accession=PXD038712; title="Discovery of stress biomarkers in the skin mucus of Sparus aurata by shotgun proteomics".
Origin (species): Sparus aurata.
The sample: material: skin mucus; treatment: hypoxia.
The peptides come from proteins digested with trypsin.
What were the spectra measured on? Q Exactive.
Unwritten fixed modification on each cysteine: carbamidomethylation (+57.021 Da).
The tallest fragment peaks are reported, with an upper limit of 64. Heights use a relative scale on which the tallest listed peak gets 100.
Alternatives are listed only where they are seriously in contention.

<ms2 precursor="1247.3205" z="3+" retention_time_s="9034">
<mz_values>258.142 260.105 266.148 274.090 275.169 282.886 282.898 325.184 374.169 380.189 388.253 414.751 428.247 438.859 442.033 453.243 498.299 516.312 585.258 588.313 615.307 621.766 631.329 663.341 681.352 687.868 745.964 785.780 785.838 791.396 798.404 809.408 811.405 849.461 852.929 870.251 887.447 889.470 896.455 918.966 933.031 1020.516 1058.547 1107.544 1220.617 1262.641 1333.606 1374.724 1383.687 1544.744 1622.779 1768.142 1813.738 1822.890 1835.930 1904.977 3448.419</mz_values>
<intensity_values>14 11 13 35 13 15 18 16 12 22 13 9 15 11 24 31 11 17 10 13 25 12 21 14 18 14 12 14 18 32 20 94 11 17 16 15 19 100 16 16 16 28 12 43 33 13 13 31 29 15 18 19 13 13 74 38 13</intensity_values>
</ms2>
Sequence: EHLTSLQPGLNAIMQASLPVQQYLSMPFEQIQK
Conf.: 90%
Mods: none
Chemical formula: C167H267N43O50S2
Precursor error: +7.6 ppm
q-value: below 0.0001
Taxon: Sparus aurata
Measured neutral mass: 3738.940 Da
Order taken from the database: E1-L3, T4-L6, P8-A12, M14-A16, P19-Q22, P27-E29, Q32-K33
Identified fragments: 258.142 [y2-17], 260.105 [int. MQ], 275.169 [y2], 325.184 [int. PVQ], 374.169 [int. PFE], 380.189 [b3], 388.253 [y3], 453.243 [int. PVQQ], 498.299 [y4-18], 516.312 [y4], 615.307 [int. PFEQI], 631.329 [b12(2+)], 663.341 [b6-18], 681.352 [b6], 687.868 [b13(2+)], 791.396 [b7-18], 809.408 [b7], 811.405 [y13-18(2+)], 852.929 [b16(2+)], 887.447 [b17-18(2+)], 889.470 [y7], 896.455 [b17(2+)], 1020.516 [y8], 1058.547 [b10-18], 1107.544 [y9], 1220.617 [y10], 1374.724 [b13], 1383.687 [y11], 1622.779 [y13-17], 1835.930 [y15], 1904.977 [b18]